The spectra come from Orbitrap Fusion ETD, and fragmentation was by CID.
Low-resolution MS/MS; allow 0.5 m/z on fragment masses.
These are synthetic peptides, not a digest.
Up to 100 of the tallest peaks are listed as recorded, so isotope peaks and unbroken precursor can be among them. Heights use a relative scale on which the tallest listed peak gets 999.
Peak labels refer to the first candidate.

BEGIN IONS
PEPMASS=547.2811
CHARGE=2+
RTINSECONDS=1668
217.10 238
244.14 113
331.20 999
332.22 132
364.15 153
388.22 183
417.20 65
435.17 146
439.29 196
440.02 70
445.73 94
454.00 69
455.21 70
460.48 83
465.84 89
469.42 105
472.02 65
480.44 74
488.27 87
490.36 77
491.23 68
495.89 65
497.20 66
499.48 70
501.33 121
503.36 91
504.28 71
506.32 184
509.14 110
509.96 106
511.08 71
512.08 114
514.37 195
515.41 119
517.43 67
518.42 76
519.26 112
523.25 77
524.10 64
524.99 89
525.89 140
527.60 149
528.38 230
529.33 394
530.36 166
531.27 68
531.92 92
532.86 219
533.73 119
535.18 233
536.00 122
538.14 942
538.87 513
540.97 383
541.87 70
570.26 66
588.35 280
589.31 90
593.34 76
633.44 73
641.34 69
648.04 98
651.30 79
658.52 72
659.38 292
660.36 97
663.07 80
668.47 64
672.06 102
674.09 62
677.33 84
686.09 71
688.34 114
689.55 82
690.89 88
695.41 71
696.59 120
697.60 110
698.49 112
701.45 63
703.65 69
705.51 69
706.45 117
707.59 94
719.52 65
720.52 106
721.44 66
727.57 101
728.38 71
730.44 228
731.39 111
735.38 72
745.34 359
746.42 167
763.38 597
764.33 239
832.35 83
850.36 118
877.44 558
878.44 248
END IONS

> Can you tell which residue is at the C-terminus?
Lysine [K].

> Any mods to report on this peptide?
No.

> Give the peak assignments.
217.10	b_2
244.14	y_2
331.20	y_3
364.15	b_3
388.22	y_4
417.20	b_4-H2O
435.17	b_4
439.29	y_9^2+
488.27	b_5-H2O
501.33	y_5
506.32	b_5
538.14	parent-H2O^2+
570.26	y_6-H2O
588.35	y_6
589.31	y_6 isotope
593.34	b_6
641.34	y_7-H2O
659.38	y_7
660.36	y_7 isotope
688.34	b_7-H2O
706.45	b_7
730.44	y_8
731.39	y_8 isotope
735.38	a_8
745.34	b_8-H2O
746.42	b_8-H2O isotope
763.38	b_8
764.33	b_8 isotope
832.35	b_9-H2O
850.36	b_9
877.44	y_9
878.44	y_9 isotope

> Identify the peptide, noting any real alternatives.
SEFAASIGSPK
Posterior probability: 99%